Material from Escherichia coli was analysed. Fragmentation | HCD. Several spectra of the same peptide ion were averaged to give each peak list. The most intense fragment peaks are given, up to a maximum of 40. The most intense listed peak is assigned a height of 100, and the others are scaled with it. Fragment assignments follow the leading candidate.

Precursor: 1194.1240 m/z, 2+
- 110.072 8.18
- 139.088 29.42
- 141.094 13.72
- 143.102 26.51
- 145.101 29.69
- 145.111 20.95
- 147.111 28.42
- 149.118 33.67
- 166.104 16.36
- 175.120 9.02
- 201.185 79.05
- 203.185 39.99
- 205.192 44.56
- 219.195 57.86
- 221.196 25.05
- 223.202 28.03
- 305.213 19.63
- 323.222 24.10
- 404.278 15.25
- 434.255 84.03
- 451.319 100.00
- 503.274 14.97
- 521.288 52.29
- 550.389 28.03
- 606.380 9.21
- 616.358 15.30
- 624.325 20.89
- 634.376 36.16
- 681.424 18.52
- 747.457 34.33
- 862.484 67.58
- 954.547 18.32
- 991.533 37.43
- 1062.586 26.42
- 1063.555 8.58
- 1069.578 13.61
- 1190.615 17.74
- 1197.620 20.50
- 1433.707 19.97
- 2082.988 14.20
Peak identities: y1 +K[iTRAQ8plex] = 451.319, y2 +V = 550.389, y3 +M = 681.424, y5 +C[Carbamidomethyl]L = 954.547, y6 +D = 1069.578, y8 +GA = 1197.620, b1 +[iTRAQ8plex]-E = 434.255, b2 +S = 521.288, b3 +L = 634.376, b4 +L = 747.457, b5 +D = 862.484, b6 +E = 991.533, b8 +AQ = 1190.615, b11 +GAD = 1433.707, b2-H2O = 503.274, b3-H2O = 616.358, a3 = 606.380, whole tag = 305.213
Match: [iTRAQ8plex]-ESLLDEAQGADC[Carbamidomethyl]LMVK[iTRAQ8plex], probability 0.99
Mods: an iTRAQ 8-plex tag on the N-terminus, carbamidomethylation on C12 and an iTRAQ 8-plex tag on K16
Formula: C87[13C]14H171N25[15N]2O34S2
Monoisotopic mass: 2386.2334 Da
Share of listed intensity explained: 50%